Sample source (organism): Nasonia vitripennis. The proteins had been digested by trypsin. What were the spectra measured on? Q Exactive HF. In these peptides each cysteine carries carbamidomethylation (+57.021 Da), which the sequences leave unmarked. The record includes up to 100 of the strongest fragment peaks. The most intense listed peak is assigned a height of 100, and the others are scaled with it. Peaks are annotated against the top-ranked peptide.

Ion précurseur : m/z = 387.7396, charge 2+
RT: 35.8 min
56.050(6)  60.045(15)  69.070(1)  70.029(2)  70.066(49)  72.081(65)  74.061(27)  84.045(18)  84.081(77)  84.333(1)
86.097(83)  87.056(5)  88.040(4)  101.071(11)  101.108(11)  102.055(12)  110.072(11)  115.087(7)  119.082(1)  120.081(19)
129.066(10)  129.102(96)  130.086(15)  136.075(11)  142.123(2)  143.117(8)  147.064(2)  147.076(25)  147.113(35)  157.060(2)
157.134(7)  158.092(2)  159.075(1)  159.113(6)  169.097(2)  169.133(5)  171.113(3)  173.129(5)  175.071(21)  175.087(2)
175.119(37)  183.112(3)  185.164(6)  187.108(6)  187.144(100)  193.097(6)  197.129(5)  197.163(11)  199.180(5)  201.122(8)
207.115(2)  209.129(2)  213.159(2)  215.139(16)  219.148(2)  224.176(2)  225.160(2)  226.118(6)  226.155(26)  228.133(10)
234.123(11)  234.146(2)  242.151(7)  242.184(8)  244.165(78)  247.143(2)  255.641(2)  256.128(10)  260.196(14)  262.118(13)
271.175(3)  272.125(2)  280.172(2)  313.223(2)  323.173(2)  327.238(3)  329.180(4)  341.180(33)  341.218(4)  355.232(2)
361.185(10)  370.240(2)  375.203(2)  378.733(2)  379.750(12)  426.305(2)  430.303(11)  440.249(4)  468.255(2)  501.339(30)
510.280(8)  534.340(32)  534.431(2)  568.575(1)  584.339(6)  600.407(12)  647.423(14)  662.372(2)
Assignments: y1 +K (147.113), y2 +I (260.196), y4 +GL (430.303), y5 +A (501.339), y6 +V (600.407), b2 +SS (175.071), y1-H2O (129.102), y1-NH3 (130.086), y2-H2O (242.184), b2-H2O (157.060), b3-H2O (256.128), a1 (60.045), a2 (147.076), p-H2O 2+ (378.733), internal VAG (228.133), internal AGL (242.151), internal VAGL (341.218), internal AGLI (355.232), imm. V (72.081), imm. K-NH3 (84.081), imm. L/I (86.097), imm. K (101.108)
Top hit: SSVAGLIK (very strong)
Mods: none; Error: -0.1 ppm; Share of listed intensity explained: 43%; Bonds covered: 5 of 7; Residues whose order the peaks leave open: G5-L6